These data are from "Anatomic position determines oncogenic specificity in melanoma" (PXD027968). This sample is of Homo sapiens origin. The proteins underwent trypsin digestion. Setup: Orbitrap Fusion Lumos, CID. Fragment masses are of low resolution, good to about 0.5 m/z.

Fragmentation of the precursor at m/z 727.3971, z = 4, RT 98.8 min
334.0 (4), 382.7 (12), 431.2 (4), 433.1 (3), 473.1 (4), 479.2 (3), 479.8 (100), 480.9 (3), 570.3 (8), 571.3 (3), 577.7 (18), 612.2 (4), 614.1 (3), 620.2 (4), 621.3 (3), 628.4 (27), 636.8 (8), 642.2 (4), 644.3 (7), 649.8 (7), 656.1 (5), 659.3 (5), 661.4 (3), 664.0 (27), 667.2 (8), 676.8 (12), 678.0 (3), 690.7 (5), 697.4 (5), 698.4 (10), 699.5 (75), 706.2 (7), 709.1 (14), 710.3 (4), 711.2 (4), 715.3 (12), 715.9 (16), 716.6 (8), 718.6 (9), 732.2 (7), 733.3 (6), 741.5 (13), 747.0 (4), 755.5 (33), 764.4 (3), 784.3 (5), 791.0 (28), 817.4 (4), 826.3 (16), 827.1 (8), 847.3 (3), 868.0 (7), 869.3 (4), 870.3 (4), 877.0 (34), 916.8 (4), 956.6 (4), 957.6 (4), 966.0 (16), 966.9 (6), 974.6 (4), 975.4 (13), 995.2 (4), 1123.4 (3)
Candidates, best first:
1) [+229.1629]-TLSS[+79.9663]PSLQTDGIAATPVPPPPPPK[+229.1629] | 0.60
2) [+229.1629]-TLS[+79.9663]SPSLQTDGIAATPVPPPPPPK[+229.1629] | 0.20
3) [+229.1629]-TLSSPS[+79.9663]LQTDGIAATPVPPPPPPK[+229.1629] | 0.15
The peaks do not settle the modification site.
Species: Homo sapiens
Precursor neutral mass: 2905.559 Da
Annotated peaks (best match): 382.7 y5++, 473.1 y2, 479.8 y7++, 570.3 y3, 571.3 y3 iso1, 577.7 y9++, 628.4 y10++, 664.0 y11++, 667.2 y4, 697.4 b5-H3PO4, 698.4 b4, 699.5 y12++, 755.5 b12++, 764.4 y5, 791.0 b13++, 826.3 b14++, 877.0 b15++, 956.6 y17++, 966.0 b17-H2O++, 974.6 b18-H3PO4++, 975.4 b17++, 1123.4 b8